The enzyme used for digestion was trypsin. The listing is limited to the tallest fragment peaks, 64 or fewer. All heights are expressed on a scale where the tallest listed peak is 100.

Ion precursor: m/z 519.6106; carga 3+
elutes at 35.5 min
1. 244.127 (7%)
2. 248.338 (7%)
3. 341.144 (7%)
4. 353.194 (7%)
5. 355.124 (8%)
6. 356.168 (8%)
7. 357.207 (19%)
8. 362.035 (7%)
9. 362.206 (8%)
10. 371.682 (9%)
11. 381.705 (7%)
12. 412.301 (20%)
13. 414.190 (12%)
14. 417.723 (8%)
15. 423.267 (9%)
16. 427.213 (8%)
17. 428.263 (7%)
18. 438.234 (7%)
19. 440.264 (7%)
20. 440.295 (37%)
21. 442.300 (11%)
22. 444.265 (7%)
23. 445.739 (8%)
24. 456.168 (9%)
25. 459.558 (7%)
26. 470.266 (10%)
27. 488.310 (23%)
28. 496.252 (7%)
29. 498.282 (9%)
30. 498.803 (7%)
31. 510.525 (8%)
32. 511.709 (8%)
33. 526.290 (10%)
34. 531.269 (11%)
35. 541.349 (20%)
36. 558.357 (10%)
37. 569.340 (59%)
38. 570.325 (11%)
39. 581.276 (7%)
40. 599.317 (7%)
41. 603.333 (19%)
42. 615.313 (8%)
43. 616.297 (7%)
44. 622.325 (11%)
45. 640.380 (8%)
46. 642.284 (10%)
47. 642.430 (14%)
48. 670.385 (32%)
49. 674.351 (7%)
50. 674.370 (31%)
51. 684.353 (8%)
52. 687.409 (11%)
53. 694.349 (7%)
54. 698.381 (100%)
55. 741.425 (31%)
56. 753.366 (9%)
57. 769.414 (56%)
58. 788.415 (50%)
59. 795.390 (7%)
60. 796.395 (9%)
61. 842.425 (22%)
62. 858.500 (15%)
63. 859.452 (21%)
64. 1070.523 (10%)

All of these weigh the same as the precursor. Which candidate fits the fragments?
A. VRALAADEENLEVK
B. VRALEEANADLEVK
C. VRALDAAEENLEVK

Choice B, VRALEEANADLEVK.

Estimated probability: 0.99
Matched peaks:
488.310: y4
603.333: y5
674.370: y6
788.415: y7
859.452: y8
440.295: b4
569.340: b5
698.381: b6
769.414: b7
357.207: y3-H2O
842.425: y8-NH3
423.267: b4-NH3
412.301: a4
670.385: a6
741.425: a7